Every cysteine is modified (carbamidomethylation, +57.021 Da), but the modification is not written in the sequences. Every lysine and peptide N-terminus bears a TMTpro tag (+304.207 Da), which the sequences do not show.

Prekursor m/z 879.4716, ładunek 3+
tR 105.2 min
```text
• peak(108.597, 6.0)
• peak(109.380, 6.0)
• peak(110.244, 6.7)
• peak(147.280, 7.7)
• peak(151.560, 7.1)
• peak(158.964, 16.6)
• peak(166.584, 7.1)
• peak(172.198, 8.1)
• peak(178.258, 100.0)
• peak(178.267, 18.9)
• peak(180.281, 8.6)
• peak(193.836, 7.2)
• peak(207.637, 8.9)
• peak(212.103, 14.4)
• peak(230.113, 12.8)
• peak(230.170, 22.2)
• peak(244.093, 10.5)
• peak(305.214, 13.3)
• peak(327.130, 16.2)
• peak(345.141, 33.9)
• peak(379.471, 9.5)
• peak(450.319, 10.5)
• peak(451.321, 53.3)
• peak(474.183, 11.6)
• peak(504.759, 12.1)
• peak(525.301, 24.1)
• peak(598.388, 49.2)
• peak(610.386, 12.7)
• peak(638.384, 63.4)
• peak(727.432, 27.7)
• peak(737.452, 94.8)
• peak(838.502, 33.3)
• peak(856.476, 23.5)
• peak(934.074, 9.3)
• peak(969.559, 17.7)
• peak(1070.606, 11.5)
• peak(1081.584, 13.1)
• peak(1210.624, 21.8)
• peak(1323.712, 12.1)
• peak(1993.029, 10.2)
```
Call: GYLVTQDELDQTLEEFK (confidence 0.99)
Modifications: only the fixed ones; Calculated mass: 2635.3878 Da; Intensity explained: 67%; Cleavages seen: 13 of 16; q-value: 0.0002; From protein: DNA-directed RNA polymerases I, II, and III subunit RPABC1 (Polr2e, Q80UW8); Location: 25-41; Order not shown by the fragments: G1-Y2, Q6-D7, D10-Q11
Marked peaks:
```text
• peak(108.597, 6.0) [?]
• peak(109.380, 6.0) [?]
• peak(110.244, 6.7) [?]
• peak(147.280, 7.7) [?]
• peak(151.560, 7.1) [?]
• peak(158.964, 16.6) [?]
• peak(166.584, 7.1) [?]
• peak(172.198, 8.1) [?]
• peak(178.258, 100.0) [?]
• peak(178.267, 18.9) [?]
• peak(180.281, 8.6) [?]
• peak(193.836, 7.2) [?]
• peak(207.637, 8.9) [?]
• peak(212.103, 14.4) [internal-TQ-H2O]
• peak(230.113, 12.8) [internal-TQ]
• peak(230.170, 22.2) [?]
• peak(244.093, 10.5) [internal-QD]
• peak(305.214, 13.3) [cleaved tag]
• peak(327.130, 16.2) [internal-TQD-H2O]
• peak(345.141, 33.9) [internal-TQD]
• peak(379.471, 9.5) [?]
• peak(450.319, 10.5) [?]
• peak(451.321, 53.3) [y1]
• peak(474.183, 11.6) [internal-TQDE]
• peak(504.759, 12.1) [?]
• peak(525.301, 24.1) [b2]
• peak(598.388, 49.2) [y2]
• peak(610.386, 12.7) [a3]
• peak(638.384, 63.4) [b3]
• peak(727.432, 27.7) [y3]
• peak(737.452, 94.8) [b4]
• peak(838.502, 33.3) [b5]
• peak(856.476, 23.5) [y4]
• peak(934.074, 9.3) [?]
• peak(969.559, 17.7) [y5]
• peak(1070.606, 11.5) [y6]
• peak(1081.584, 13.1) [b7]
• peak(1210.624, 21.8) [b8]
• peak(1323.712, 12.1) [b9]
• peak(1993.029, 10.2) [?]
```

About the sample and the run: Species of origin: Mus musculus. The sample: material: heart. Proteins were proteolysed with trypsin. Fragmentation was carried out by HCD, with Orbitrap Fusion Lumos as the instrument.